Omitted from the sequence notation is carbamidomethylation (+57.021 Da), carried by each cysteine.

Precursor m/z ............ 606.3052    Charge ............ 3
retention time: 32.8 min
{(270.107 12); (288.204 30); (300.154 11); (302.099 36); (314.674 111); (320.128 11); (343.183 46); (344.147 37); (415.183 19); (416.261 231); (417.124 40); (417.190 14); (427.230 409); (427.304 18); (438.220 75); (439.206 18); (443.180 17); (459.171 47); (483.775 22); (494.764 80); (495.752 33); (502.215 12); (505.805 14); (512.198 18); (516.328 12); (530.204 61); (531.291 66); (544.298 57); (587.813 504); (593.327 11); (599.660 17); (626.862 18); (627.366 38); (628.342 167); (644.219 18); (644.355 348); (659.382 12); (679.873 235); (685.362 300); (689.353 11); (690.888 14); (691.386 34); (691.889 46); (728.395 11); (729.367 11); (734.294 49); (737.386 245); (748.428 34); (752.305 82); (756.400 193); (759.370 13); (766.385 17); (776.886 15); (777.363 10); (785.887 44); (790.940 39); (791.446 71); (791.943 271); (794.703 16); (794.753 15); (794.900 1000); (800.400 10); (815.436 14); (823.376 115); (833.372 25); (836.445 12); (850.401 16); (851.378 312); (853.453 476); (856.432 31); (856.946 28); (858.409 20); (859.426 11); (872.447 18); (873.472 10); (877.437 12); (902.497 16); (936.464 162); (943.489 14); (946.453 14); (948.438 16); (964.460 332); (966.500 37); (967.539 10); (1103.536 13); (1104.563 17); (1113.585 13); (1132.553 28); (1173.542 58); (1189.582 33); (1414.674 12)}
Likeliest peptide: not identified
Observed mass: 1815.894 Da

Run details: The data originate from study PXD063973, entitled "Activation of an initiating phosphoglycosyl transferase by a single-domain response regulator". Sampled organism(s): Myxococcus xanthus DK 1622. Sample details: strain: DK1622 background; material: cells. Digestion of the proteins employed trypsin. Which instrument and fragmentation? Orbitrap Exploris 480 and HCD.